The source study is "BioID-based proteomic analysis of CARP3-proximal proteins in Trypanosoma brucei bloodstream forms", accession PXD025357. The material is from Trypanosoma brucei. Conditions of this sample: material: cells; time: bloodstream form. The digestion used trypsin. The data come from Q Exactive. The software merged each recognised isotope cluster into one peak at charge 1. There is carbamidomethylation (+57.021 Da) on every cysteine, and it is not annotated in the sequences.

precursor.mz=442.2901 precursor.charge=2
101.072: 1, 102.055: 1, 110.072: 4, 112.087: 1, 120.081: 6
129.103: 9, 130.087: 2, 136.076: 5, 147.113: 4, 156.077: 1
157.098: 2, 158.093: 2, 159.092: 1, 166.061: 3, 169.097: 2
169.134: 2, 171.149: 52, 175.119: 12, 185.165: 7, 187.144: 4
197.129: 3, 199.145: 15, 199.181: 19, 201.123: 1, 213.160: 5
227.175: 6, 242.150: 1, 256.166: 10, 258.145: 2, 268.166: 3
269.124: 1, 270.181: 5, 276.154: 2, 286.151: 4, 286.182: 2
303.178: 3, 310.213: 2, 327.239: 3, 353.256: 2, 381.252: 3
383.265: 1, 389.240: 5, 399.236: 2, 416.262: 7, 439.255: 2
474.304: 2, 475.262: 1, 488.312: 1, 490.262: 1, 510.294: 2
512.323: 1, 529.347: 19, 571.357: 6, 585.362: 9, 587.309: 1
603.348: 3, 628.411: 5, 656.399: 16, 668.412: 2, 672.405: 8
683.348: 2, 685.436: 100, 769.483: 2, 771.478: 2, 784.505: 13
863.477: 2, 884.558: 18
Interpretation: VVGVLLQR (confidence 99%)
PTMs: none
Monoisotopic mass: 882.5651 Da
Precursor mass error: +0.6 ppm
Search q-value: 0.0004
Species: Trypanosoma brucei
Order not shown by the fragments: none
Peaks accounted for: 175.119 is y1 | 303.178 is y2 | 416.262 is y3 | 529.347 is y4 | 628.411 is y5 | 685.436 is y6 | 784.505 is y7 | 199.145 is b2 | 256.166 is b3 | 158.093 is y1-NH3 | 286.151 is y2-NH3 | 399.236 is y3-NH3 | 512.323 is y4-NH3 | 668.412 is y6-NH3 | 171.149 is a2 | 129.103 is int. VG-CO | 157.098 is int. VG | 185.165 is int. VL-CO | 199.181 is int. LL-CO | 213.160 is int. VL | 227.175 is int. LL | 242.150 is int. LQ | 270.181 is int. GVL | 383.265 is int. GVLL | 101.072 is imm. Q | 112.087 is imm. R-NH3